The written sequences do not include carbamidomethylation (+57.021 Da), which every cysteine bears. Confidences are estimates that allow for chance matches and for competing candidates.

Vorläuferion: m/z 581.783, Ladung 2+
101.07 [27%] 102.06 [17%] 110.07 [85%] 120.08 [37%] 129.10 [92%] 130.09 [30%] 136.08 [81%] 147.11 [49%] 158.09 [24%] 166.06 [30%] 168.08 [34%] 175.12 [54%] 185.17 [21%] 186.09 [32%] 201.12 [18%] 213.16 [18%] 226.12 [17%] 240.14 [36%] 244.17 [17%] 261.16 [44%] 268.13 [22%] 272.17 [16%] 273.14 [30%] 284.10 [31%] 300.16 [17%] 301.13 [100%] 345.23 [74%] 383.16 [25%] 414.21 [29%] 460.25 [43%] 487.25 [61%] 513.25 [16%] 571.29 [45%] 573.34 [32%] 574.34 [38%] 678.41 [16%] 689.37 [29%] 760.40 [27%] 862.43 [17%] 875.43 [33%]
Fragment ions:
m/z 147.11: y1 +K
m/z 261.16: y2 +N
m/z 487.25: y4 +PE
m/z 862.43: y7 +LFD
m/z 301.13: b2 +YH
m/z 414.21: b3 +L
m/z 129.10: y1-H2O
m/z 130.09: y1-NH3
m/z 273.14: a2
m/z 513.25: int. HLFD
m/z 102.06: immonium E
m/z 110.07: immonium H
m/z 120.08: immonium F
m/z 136.08: immonium Y
Top candidate: YHLFDPENK - 99%
Chemical formula: C54H75N13O16
Explained intensity: 47%
Cleavages seen: 5 of 8
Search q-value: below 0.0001
Species: Candida albicans
Order not fixed by the main ion series: Y1-H2, F4-D5, P6-E7

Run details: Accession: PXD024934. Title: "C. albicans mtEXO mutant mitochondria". The sample originates from Candida albicans. Recorded for this sample: material: isolated mitochondria; extract: FASP trypsin digest. Peptides were generated by digestion with trypsin. Setup: LTQ Orbitrap Elite, HCD.